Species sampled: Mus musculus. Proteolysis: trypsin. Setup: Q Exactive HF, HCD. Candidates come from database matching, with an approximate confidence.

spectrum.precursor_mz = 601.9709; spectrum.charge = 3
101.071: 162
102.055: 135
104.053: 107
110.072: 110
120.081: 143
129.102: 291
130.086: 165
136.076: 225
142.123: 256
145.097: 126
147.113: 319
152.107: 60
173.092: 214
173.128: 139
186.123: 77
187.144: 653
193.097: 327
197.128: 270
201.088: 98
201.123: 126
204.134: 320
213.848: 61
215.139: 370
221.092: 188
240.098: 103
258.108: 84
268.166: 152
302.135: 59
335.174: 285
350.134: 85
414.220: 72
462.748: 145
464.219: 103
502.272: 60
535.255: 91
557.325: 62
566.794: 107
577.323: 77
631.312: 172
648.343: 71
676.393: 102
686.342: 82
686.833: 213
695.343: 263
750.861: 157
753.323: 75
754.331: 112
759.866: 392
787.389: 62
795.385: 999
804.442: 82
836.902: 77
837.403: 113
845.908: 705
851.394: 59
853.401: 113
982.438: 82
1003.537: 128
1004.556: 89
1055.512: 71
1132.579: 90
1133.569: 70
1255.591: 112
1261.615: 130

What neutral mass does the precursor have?
1802.891 Da, where the mass equals 3 times (m/z − 1.00728).

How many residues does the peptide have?
It has 16 residues.

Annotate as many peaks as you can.
147.113,y1 +K
204.134,y2 +G
335.174,y3 +M
464.219,y4 +E
535.255,y5 +A
648.343,y6 +I
804.442,y7 +R
1003.537,y9 +AQ
502.272,y9++
1132.579,y10 +E
566.794,y10++
1261.615,y11 +E
631.312,y11++
695.343,y12++ +Q
759.866,y13++ +E
795.385,y14++ +A
845.908,y15++ +T
215.139,b2 +IT
129.102,y1-H2O
130.086,y1-NH3
186.123,y2-H2O
686.342,y12-H2O++
686.833,y12-NH3++
750.861,y13-H2O++
836.902,y15-H2O++
837.403,y15-NH3++
197.128,b2-H2O
268.166,b3-H2O
187.144,a2
145.097,TA-CO internal
173.092,TA internal
201.088,AE internal
240.098,EQ-H2O internal
258.108,EQ internal
302.135,TAE internal
101.071,imm(Q)
102.055,imm(E)
104.053,imm(M)

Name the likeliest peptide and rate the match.
ITAEQEEAQRIAEMGK
Estimated confidence: almost certain
Close rivals: n/a

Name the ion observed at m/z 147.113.
The ion y1 gives the peak at m/z 147.113; it corresponds to the last residue (K), charge 1+.

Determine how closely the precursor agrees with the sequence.
m/z calculated: 601.9684. Resulting error: +4.2 ppm.

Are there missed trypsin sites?
1, located after R10.